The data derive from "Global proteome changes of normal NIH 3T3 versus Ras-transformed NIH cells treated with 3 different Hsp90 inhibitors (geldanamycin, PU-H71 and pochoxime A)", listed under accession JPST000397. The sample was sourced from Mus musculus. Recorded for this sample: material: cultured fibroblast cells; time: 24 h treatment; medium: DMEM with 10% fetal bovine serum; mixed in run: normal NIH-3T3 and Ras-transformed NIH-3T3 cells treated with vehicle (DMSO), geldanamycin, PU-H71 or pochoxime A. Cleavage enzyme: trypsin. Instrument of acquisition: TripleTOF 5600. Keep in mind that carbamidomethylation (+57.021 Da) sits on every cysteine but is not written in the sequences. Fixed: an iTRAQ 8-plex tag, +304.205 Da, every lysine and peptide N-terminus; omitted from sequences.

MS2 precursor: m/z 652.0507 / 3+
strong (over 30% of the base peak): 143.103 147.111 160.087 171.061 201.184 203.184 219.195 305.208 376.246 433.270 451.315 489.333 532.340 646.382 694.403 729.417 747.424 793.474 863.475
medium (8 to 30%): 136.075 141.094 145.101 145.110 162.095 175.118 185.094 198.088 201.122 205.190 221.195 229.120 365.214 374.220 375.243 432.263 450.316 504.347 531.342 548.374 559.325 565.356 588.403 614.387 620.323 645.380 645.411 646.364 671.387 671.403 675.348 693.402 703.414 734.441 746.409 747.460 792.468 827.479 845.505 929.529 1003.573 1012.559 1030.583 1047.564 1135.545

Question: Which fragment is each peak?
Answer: b1 = 376.25, b2 = 433.27, y1 = 451.32, a3 = 504.35, b3 = 532.34, y2 = 565.36, b4 = 646.38, y3 = 694.40, b5-H2O = 729.42, b5 = 747.42, y4 = 793.47, b7-H2O = 929.53, b8-H2O = 1030.58

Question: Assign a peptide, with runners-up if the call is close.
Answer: AGVNTVTTLVENK
Estimated confidence: confident, 99%